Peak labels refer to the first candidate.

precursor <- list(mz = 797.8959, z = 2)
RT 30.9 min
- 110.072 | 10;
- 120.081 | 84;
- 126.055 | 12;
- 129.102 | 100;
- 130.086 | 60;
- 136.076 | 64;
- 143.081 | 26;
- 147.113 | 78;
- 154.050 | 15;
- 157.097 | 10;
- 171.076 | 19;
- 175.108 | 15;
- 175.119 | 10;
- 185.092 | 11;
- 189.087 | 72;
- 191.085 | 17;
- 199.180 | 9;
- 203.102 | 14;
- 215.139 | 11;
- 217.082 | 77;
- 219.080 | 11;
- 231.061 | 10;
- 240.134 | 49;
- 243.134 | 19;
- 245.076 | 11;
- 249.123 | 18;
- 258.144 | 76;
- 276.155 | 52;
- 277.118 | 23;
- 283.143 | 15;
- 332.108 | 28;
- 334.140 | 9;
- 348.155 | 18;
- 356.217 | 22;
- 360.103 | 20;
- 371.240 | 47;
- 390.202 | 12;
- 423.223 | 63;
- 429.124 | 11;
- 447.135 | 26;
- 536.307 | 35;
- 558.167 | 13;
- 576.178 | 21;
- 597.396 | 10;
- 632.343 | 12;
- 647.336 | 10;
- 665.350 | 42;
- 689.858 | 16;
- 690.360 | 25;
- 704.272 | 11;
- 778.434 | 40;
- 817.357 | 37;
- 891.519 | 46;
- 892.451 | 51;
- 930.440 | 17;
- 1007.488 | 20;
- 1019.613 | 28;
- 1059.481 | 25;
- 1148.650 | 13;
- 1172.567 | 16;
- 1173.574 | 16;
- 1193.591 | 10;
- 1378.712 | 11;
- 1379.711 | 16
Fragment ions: 120.081 immonium F | 129.102 y1-H2O | 130.086 y1-NH3 | 147.113 y1 | 189.087 a2 | 215.139 int IE-CO | 217.082 b2 | 231.061 int DD | 243.134 int IE | 245.076 int ED | 249.123 int FE-CO | 258.144 y2-H2O | 276.155 y2 | 277.118 int FE | 332.108 b3 | 356.217 int LIE | 360.103 int EDD | 390.202 int ELF | 423.223 y3 | 429.124 b4-H2O | 447.135 b4 | 536.307 y4 | 558.167 b5-H2O | 576.178 b5 | 632.343 y10++ | 647.336 y5-H2O | 665.350 y5 | 689.858 y11++ | 690.360 y11++ isotope | 704.272 b6 | 778.434 y6 | 817.357 b7 | 891.519 y7 | 930.440 b8 | 1019.613 y8 | 1059.481 b9 | 1148.650 y9 | 1172.567 b10 | 1173.574 b10 isotope | 1378.712 y11 | 1379.711 y11 isotope
Best hit: SEDDEKLIELFEK (0.99)
Molecular formula: C70H111N15O27; Calculated monoisotopic mass: 1593.7774 Da; Error: -0.1 ppm; Explained intensity: 74%; Backbone bonds with an ion: 11 of 12; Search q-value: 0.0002; Source protein: Small GTP-binding protein (Cthe_0042, A3DBF4); Location: 105-117; Species: Acetivibrio thermocellus; Residues whose order the peaks leave open: S1-E2

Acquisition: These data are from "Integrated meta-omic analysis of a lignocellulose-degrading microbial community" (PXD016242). Recorded for this sample: organism: SEM1b microbial consortium (Ruminiclostridium thermocellum, Coprothermobacter proteolyticus, Methanothermobacter thermautotrophicus and others); material: cells from culture; medium: spruce cellulose medium; time: 18 h. Proteins were proteolysed with trypsin. Setup: Q Exactive, HCD.